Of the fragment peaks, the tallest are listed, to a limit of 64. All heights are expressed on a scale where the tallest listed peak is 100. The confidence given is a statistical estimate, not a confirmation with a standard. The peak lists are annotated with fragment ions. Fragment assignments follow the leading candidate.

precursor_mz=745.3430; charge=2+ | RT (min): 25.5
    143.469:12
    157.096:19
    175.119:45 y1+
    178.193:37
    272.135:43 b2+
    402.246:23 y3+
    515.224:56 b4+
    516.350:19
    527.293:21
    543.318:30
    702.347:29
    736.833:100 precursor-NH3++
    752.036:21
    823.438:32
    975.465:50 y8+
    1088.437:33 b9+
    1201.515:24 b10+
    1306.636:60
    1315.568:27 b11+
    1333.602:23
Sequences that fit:
#1 RDQDNMQAELNR (very high, 99%)
Theoretical neutral mass: 1488.6739 Da | Error: -1.7 ppm | Bonds covered: 5 of 11 | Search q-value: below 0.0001 | Taxon: Homo sapiens

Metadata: Organism: Homo sapiens. The sample: material: retinal pigment epithelium, organelle-enriched fraction; clinical group: early AMD (Minnesota Grading System stage 2). The protease here was trypsin. MS/MS acquired on Orbitrap Fusion Lumos.